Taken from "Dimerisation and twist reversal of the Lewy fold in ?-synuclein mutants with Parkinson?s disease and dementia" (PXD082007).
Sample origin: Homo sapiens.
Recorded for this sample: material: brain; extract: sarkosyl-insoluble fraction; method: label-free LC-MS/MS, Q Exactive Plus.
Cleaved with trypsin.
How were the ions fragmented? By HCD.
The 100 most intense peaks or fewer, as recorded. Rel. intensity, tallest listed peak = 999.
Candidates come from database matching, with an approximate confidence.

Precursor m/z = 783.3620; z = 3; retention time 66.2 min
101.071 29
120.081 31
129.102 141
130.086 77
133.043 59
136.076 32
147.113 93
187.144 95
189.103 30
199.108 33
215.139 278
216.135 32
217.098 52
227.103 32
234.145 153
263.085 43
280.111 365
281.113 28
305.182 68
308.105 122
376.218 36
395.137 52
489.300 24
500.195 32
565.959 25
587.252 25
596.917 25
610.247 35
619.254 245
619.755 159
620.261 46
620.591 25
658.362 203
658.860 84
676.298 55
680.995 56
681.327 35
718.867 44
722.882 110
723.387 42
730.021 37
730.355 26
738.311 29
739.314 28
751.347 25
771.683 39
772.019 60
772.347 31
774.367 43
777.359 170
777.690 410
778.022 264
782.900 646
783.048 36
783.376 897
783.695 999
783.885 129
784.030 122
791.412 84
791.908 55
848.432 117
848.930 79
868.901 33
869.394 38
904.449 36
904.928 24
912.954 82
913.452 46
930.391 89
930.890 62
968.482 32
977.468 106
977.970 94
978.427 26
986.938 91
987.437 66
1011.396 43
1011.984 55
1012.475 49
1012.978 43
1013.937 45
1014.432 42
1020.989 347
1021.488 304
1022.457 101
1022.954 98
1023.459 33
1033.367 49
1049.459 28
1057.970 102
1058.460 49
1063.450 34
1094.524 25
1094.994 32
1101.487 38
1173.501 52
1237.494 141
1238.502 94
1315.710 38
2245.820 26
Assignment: C[Carbamidomethyl]FSEENHEPLRTQC[Carbamidomethyl]ALAASK, probability 99%
PTMs: carbamidomethylation on C1 and carbamidomethylation on C14
Molecular formula: C97H154N30O34S2
Precursor error: -1.8 ppm
Bond coverage: 13 of 19
Protein: Vacuolar protein sorting-associated protein 35 (VPS35, Q96QK1)
Location: 640-659
Organism: Homo sapiens
Residues whose order the peaks leave open: E5-N6, P9-T12, Q13-A15
Assignments: 147.113 [y1] | 234.145 [y2] | 305.182 [y3] | 376.218 [y4] | 489.300 [y5] | 848.432 [y8] | 1315.710 [y12] | 658.362 [y12^2+] | 722.882 [y13^2+] | 791.412 [y14^2+] | 912.954 [y16^2+] | 977.468 [y17^2+] | 1020.989 [y18^2+] | 680.995 [y18^3+] | 1094.524 [y19^2+] | 730.021 [y19^3+] | 308.105 [b2] | 395.137 [b3] | 1033.367 [b8] | 930.391 [b15^2+] | 986.938 [b16^2+] | 1022.457 [b17^2+] | 1057.970 [b18^2+] | 1101.487 [b19^2+] | 129.102 [y1-H2O] | 130.086 [y1-NH3] | 216.135 [y2-H2O] | 904.449 [y16-NH3^2+] | 1011.984 [y18-H2O^2+] | 978.427 [b16-NH3^2+] | 1013.937 [b17-NH3^2+] | 1049.459 [b18-NH3^2+] | 133.043 [a1] | 280.111 [a2] | 777.359 [precursor-H2O^3+] | 777.690 [precursor-NH3^3+] | 199.108 [int. EP-CO] | 227.103 [int. EP] | 101.071 [imm Q] | 120.081 [imm F] | 281.113 [a2 iso1] | 658.860 [y12^2+ iso1] | 681.327 [y18^3+ iso1] | 723.387 [y13^2+ iso1] | 730.355 [y19^3+ iso1] | 778.022 [precursor-NH3^3+ iso1] | 791.908 [y14^2+ iso1] | 913.452 [y16^2+ iso1] | 930.890 [b15^2+ iso1] | 977.970 [y17^2+ iso1] | 987.437 [b16^2+ iso1] | 1014.432 [b17-NH3^2+ iso1] | 1021.488 [y18^2+ iso1] | 1022.954 [b17^2+ iso1] | 1023.459 [b17^2+ iso2]